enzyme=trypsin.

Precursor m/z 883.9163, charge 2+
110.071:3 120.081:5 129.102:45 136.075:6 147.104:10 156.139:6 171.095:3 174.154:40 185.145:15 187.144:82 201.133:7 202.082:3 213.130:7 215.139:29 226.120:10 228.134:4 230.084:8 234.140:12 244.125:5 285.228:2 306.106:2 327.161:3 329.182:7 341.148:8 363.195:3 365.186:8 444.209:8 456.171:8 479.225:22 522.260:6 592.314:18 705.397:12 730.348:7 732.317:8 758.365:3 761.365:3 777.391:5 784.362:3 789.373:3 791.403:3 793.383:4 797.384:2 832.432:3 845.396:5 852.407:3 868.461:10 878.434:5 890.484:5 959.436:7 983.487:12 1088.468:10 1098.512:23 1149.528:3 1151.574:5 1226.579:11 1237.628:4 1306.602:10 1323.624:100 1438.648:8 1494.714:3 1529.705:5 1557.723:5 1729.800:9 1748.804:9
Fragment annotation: 1323.62 (y11) | 187.14 (a2) | 129.10 (y1-H2O) | 215.14 (b2) | 1098.51 (y9) | 479.23 (y4) | 592.31 (y5) | 983.49 (y8) | 705.40 (y6) | 1226.58 (y10) | 868.46 (y7) | 1306.60 (y11-NH3) | 226.12 (int(PQ)) | 456.17 (int(DPQD)) | 365.19 (y3) | 444.21 (b4) | 732.32 (int(PQDDYL)) | 341.15 (int(DPQ)) | 1438.65 (y12) | 329.18 (b3) | 136.08 (imm. Y) | 228.13 (int(IN))
Best match: TINDPQDDYLLNMSK
Assignment confidence: firm
Modified residues: none
Molecular formula: C75H119N19O28S
Calculated monoisotopic mass: 1765.8193 Da
Matched intensity: 64%
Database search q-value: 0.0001
Precursor neutral mass: 1765.818 Da